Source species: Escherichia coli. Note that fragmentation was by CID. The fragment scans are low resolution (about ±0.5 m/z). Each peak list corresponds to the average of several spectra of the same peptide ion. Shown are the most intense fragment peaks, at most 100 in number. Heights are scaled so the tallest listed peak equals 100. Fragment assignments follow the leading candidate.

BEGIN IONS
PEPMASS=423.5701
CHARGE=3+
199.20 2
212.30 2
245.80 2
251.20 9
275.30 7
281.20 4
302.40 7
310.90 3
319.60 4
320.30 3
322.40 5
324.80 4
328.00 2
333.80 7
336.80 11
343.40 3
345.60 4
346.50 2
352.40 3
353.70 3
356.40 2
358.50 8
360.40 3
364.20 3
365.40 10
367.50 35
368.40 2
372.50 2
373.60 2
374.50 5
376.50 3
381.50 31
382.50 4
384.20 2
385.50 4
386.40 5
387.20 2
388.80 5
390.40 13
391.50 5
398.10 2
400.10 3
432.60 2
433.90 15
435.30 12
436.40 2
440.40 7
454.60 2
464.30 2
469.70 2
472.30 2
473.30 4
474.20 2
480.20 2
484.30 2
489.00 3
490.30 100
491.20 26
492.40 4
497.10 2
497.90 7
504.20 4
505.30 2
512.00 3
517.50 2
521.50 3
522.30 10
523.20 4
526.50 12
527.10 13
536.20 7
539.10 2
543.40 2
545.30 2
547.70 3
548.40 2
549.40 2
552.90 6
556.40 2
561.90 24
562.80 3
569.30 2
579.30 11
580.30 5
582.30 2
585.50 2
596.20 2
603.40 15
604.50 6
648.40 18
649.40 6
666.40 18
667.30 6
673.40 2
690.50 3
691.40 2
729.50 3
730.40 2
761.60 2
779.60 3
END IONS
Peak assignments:
ion	m/z
y(5)	490.30
b(8)-H2O++	381.50
y(5) 13C	491.20
b(12)++	561.90
b(7)	666.40
b(7)-H2O	648.40
y(6)	603.40
b(9)++	433.90
b(8)++	390.40
b(4)	435.30
b(11)++	526.50
y(7)-H2O++	336.80
b(6)	579.30
y(8)-H2O++	365.40
b(5)	522.30
b(2)	251.20
y(3)	275.30
y(6) 13C	604.50
b(7) 13C	667.30
b(7)-H2O 13C	649.40
b(6) 13C	580.30
b(5) 13C	523.20
y(7)	690.50
b(4) 13C	436.40
y(5)-H2O	472.30
Match: HIALSGSISQGAK
P(correct): 99%
Modifications: none; Molecular formula: C54H93N17O18; Monoisotopic mass: 1267.6884 Da; Matched intensity: 57%; Cleavages seen: 10 of 12; Protein: DNA-binding transcriptional dual regulator ModE (modE, P0A9G8); Location: 27-39; Protein's organism: Escherichia coli; Residues the ladder does not order: H1-I2, A3-L4